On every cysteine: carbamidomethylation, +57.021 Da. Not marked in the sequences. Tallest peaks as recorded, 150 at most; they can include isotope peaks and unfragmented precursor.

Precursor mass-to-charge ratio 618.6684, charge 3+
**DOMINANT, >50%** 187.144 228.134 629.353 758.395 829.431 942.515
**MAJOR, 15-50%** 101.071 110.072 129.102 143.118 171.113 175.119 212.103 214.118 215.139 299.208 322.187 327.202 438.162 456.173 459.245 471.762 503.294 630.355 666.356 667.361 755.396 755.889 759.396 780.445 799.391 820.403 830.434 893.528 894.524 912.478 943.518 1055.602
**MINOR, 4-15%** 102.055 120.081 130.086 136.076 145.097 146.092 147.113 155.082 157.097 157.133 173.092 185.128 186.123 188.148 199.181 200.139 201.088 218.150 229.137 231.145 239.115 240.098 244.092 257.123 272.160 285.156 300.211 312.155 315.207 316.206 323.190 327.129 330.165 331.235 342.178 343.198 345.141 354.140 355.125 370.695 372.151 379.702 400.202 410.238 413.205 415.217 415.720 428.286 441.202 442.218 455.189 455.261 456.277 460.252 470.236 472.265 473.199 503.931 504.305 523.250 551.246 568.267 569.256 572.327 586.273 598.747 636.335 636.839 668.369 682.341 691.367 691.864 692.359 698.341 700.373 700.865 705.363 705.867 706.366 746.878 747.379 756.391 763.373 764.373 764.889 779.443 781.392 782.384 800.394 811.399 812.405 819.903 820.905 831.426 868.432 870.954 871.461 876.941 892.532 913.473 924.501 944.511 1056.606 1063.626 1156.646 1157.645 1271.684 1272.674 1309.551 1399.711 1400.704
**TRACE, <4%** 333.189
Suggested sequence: IGGVQQDTILAEGLHFR
Probability: 99%
Other possibilities: nothing close
PTMs: none
Chemical formula: C82H132N24O25
Theoretical neutral mass: 1852.9795 Da
Error: +2.1 ppm
Explained intensity: 67%
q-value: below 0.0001
Organism: Homo sapiens
Observed mass: 1852.983 Da
Stretches of unproven order: none
Fragment annotation: 101.071: imm Q, 102.055: imm E, 110.072: imm H, 120.081: imm F, 129.102: internal GV-CO, 143.118: a2, 157.097: internal GV, 157.133: internal LA-CO, 171.113: b2, 173.092: internal AE-CO, 175.119: y1, 185.128: internal LA, 187.144: internal TI-CO, 188.148: internal TI-CO isotope, 200.139: a3, 201.088: internal AE, 214.118: internal GGV, 215.139: internal TI, 228.134: b3, 229.137: b3 isotope, 244.092: internal QD, 257.123: internal QQ, 285.156: internal GVQ, 299.208: a4, 300.211: a4 isotope, 312.155: internal DTI-H2O, 322.187: y2, 323.190: y2 isotope, 327.129: internal QDT-H2O, 327.202: b4, 330.165: internal DTI, 342.178: internal GGVQ, 345.141: internal QDT, 370.695: y6-H2O^2+, 372.151: internal QQD, 379.702: y6^2+, 415.217: y7^2+, 415.720: y7^2+ isotope, 442.218: y3-NH3, 455.261: b5, 459.245: y3, 460.252: y3 isotope, 471.762: y8^2+, 472.265: y8^2+ isotope, 473.199: internal QQDT, 572.327: y4, 629.353: y5, 630.355: y5 isotope, 636.335: y11^2+, 636.839: y11^2+ isotope, 691.367: y12-H2O^2+, 691.864: y12-H2O^2+ isotope, 698.341: b7, 700.373: y12^2+, 755.396: y13-H2O^2+, 755.889: y13-NH3^2+, 756.391: y13-NH3^2+ isotope, 758.395: y6, 759.396: y6 isotope, 799.391: b8, 800.394: b8 isotope, 812.405: y7-NH3, 829.431: y7, 830.434: y7 isotope, 870.954: y16^2+, 871.461: y16^2+ isotope, 912.478: b9, 913.473: b9 isotope, 924.501: y8-H2O, 942.515: y8, 943.518: y8 isotope, 1055.602: y9, 1056.606: y9 isotope, 1156.646: y10, 1157.645: y10 isotope, 1271.684: y11

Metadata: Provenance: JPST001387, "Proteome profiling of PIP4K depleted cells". Taxonomy: Homo sapiens. The sample: strain: U2OS; material: cells. The proteins underwent trypsin digestion. Measured on Q Exactive.